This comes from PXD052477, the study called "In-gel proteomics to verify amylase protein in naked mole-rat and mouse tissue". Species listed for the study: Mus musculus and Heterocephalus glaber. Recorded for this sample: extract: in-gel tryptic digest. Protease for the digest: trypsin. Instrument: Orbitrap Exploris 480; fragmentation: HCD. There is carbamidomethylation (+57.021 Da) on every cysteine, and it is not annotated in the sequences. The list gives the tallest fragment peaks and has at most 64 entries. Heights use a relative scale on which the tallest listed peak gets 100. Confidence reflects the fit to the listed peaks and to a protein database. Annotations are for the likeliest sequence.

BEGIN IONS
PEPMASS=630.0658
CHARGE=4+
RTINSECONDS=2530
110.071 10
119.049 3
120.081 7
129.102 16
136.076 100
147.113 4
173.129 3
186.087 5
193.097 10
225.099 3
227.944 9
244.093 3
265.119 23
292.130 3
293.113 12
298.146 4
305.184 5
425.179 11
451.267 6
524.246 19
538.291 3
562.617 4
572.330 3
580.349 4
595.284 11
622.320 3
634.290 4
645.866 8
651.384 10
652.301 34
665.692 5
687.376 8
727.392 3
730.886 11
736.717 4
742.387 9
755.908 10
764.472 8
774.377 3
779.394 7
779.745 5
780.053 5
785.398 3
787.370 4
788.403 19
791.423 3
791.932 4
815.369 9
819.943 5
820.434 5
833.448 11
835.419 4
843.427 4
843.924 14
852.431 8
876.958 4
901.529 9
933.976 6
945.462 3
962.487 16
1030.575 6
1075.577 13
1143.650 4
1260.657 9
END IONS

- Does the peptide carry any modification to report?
  Modifications to report: none.

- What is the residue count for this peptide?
  22 residues long.

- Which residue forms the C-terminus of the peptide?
  K = lysine.

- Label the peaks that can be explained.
  147.113: y1, 305.184: y3, 580.349: y5, 651.384: y6, 764.472: y7, 901.529: y8, 451.267: y8^2+, 1030.575: y9, 1143.650: y10, 572.330: y10^2+, 645.866: y11^2+, 727.392: y12^2+, 755.908: y13^2+, 791.423: y14^2+, 819.943: y15^2+, 876.958: y16^2+, 933.976: y17^2+, 665.692: y18^3+, 742.387: y20^3+, 785.398: y21^3+, 293.113: b2, 129.102: y1-H2O, 265.119: a2, 186.087: internal GAG, 292.130: internal AGY, 110.071: immonium H, 120.081: immonium F, 136.076: immonium Y

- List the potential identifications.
  YETEKNNGAGYFLEHLAFKGTK
Conf.: high, 99%

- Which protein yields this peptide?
  Cytochrome b-c1 complex subunit 1, mitochondrial (Uqcrc1, Q9CZ13, Mus musculus), residues 81 to 102.

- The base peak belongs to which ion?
  The identity of the m/z 136.076 peak is immonium Y: the immonium ion of tyrosine.

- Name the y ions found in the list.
  y1, y3, y5, y6, y7, y8, y9, y10, y11, y12, y13, y14, y15, y16, y17, y18, y20 and y21.